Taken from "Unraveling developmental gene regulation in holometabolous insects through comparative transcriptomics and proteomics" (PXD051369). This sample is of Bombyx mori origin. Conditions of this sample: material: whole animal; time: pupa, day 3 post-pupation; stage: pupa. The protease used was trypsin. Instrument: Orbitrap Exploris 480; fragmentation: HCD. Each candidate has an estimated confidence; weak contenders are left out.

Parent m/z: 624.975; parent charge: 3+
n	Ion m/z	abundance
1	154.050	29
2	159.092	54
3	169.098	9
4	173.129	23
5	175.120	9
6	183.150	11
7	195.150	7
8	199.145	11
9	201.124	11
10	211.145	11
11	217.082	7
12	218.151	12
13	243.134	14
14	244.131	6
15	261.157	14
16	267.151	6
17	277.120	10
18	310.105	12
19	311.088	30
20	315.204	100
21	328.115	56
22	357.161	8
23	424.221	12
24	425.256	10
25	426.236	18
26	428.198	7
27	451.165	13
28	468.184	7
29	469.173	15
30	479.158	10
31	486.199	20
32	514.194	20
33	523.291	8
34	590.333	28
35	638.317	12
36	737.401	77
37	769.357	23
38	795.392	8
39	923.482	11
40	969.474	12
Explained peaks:
244.131  y2-17
261.157  y2
424.221  y3
523.291  y4
638.317  y5
769.357  y6
969.474  y8
Top candidate: GVFETVDGVSIMDVYNK (confidence 90%)
Monoisotopic mass: 1871.8975 Da
Taxon: Bombyx mori
Residues whose order the peaks leave open: G1-V9, S10-I11, N16-K17